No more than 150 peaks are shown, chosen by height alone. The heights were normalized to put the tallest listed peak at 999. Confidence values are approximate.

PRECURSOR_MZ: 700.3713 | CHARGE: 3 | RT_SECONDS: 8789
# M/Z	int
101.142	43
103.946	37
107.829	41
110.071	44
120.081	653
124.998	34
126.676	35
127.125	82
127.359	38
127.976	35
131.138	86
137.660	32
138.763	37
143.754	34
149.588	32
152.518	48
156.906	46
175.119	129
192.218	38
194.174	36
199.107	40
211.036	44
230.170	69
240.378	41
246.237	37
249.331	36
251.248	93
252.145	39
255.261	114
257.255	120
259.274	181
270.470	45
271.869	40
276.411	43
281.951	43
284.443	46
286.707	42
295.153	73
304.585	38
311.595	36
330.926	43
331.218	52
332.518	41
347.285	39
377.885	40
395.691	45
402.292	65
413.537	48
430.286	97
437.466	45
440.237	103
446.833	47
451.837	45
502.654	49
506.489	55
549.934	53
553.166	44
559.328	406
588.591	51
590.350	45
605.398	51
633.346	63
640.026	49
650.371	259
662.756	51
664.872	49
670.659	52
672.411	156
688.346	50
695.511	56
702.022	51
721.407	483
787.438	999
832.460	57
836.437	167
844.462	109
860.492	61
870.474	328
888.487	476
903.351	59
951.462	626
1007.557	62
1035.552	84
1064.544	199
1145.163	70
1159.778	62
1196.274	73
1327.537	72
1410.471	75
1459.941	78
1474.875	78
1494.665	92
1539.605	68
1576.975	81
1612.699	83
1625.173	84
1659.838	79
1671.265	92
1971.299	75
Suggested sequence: [TMT6plex]-TVELDTFLN[Deamidated]DAPIQHR (0.99)
Mods: a TMT 6/10/11-plex tag on the N-terminus and deamidation on N9; Monoisotopic mass: 2098.0898 Da; Error: +1.1 ppm; Matched intensity: 58%; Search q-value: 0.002; Taxon: Mytilus galloprovincialis
Marked peaks: 175.119 (y1), 440.237 (y3), 650.371 (y5), 721.407 (y6), 836.437 (y7), 951.462 (y8), 1064.544 (y9), 331.218 (b1), 430.286 (b2), 559.328 (b3), 672.411 (b4), 787.438 (b5), 888.487 (b6), 1035.552 (b7), 295.153 (y2-NH3), 633.346 (y5-NH3), 870.474 (b6-H2O), 402.292 (a2), 860.492 (a6), 1007.557 (a7), 110.071 (Imm-H), 120.081 (Imm-F), 230.170 (tag ion), 127.125 (tag reporter), 131.138 (tag reporter)

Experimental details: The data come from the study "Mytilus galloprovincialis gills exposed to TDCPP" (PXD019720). This one is from Mytilus galloprovincialis. Sample details: run type: fraction series; material: gills; mixed conditions: control, solvent control (acetone) and TDCPP 10 µg/L at 7 and 28 days; extract: high pH reversed-phase peptide fraction; fraction: fraction 3. Proteolysis was carried out with trypsin. MS used: LTQ Orbitrap Elite.